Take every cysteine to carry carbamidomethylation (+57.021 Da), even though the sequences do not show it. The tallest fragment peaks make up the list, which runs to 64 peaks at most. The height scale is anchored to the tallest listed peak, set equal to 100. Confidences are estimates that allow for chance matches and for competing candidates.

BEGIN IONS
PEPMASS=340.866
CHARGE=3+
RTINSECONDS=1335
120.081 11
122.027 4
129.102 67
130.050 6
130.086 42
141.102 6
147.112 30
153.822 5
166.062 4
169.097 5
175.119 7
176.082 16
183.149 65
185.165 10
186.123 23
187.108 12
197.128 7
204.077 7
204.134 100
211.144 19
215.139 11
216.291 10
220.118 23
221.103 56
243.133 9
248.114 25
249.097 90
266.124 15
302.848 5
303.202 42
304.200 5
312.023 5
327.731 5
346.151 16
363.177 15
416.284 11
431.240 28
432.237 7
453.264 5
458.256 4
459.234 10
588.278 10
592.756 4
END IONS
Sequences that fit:
* QHPIEIVGK (99%)
PTMs: none
Share of listed intensity explained: 71%
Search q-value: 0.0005
Source protein: Ketol-acid reductoisomerase (NADP(+)) (ilvC, B4F1U6)
Location: 467-475
Organism: Proteus mirabilis
Fragment ions: 129.102: y(1)-H2O, 130.086: y(1)-NH3, 147.112: y(1), 183.149: internal PI-CO, 186.123: y(2)-H2O, 187.108: y(2)-NH3, 204.134: y(2), 211.144: internal PI, 215.139: internal IE-CO, 243.133: internal IE, 248.114: b(2)-H2O, 249.097: b(2)-NH3, 266.124: b(2), 303.202: y(3), 346.151: b(3)-NH3, 363.177: b(3), 416.284: y(4), 459.234: b(4)-NH3, 588.278: b(5)-NH3

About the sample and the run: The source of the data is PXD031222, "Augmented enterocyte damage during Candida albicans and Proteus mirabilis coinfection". Species listed for the study: Candida albicans and Proteus mirabilis HI4320. Sample conditions: strain: HI4320; medium: KBM cell culture medium; treatment: none (unconditioned medium); time: 5 h. Cleavage enzyme: trypsin. Instrument | Q Exactive HF.